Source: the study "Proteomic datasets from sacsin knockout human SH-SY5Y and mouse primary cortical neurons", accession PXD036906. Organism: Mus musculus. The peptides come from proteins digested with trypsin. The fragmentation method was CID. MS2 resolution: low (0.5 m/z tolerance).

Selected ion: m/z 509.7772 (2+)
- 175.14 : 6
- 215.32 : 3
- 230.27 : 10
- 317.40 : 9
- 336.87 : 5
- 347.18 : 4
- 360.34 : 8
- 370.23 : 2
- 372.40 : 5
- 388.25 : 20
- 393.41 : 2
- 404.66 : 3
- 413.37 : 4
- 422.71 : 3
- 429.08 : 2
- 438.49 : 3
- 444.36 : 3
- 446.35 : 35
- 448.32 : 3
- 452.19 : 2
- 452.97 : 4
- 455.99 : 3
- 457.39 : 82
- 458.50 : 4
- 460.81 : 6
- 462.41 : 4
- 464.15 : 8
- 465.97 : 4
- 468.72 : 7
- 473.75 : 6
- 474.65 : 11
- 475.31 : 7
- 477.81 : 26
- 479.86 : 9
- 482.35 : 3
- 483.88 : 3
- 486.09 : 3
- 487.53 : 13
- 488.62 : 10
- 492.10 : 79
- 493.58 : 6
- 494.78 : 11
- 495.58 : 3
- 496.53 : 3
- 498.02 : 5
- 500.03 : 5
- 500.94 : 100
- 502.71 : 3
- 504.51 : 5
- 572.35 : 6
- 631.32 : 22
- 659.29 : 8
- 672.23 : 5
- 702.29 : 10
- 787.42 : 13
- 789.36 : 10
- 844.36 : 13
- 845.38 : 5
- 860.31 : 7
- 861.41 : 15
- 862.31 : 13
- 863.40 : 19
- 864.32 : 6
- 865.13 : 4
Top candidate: [TMT6plex]-SAPSSQGR
Confidence: very strong, 98%
Could also be: none in contention
Mods: a TMT 6/10/11-plex tag on the N-terminus
Elemental formula: C38[13C]4H72N13[15N]O15
Monoisotopic mass: 1017.5406 Da
Precursor error: -0.8 ppm
Backbone bonds with an ion: 6 of 7
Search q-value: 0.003
Source protein: Serine/arginine repetitive matrix protein 3 (Srrm3, Q80WV7)
Location: 365-372
Protein's organism: Mus musculus
Order not fixed by the main ion series: P3-S4
Explained peaks:
mz,ion
175.14,y1
631.32,y6
702.29,y7
317.40,b1
388.25,b2
572.35,b4
659.29,b5
787.42,b6
844.36,b7
370.23,b2-H2O
457.39,a3
500.94,precursor-H2O 2+
845.38,b7 iso1